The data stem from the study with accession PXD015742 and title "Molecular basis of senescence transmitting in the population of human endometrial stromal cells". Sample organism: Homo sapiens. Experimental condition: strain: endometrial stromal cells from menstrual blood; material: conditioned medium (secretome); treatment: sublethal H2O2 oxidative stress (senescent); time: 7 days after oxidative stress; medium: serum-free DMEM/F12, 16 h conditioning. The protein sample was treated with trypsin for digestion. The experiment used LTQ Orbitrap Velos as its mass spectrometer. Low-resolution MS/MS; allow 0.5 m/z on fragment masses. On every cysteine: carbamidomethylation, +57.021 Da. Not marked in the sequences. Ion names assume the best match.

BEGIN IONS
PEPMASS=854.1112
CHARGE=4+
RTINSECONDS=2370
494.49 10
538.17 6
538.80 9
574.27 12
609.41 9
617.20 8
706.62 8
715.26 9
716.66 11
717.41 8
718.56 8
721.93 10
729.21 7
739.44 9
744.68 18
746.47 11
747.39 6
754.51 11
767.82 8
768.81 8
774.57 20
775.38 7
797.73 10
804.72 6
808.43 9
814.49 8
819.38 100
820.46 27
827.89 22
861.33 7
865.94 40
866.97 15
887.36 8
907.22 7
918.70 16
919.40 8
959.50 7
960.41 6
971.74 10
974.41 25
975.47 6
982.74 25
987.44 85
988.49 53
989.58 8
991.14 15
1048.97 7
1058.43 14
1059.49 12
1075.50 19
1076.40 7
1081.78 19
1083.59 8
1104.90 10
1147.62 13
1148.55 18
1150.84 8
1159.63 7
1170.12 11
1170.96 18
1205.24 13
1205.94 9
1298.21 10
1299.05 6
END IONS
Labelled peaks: 494.49 is y9++, 574.27 is y10++, 609.41 is y5, 617.20 is b5, 746.47 is b6, 747.39 is b6 iso1, 774.57 is y14++, 819.38 is y7, 820.46 is y7 iso1, 918.70 is y16++, 974.41 is b8, 975.47 is b8 iso1, 987.44 is y9, 988.49 is y9 iso1, 1058.43 is b9-NH3, 1075.50 is b9, 1076.40 is b9 iso1, 1147.62 is y10, 1170.12 is y20++, 1205.24 is b20-H2O++, 1298.21 is b22++
Proposed sequence: VCELDENNTPM(ox)CVCQDPTSCPAPIGEFEK
Est. probability: 90%
Elemental formula: C139H217N37O53S5
Bonds covered: 10 of 28
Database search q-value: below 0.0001
Neutral mass: 3412.416 Da
Order not shown by the fragments: V1-D5, P10-V13, C14-Q15, D16-S19, P21-A22, P23-I24, G25-K29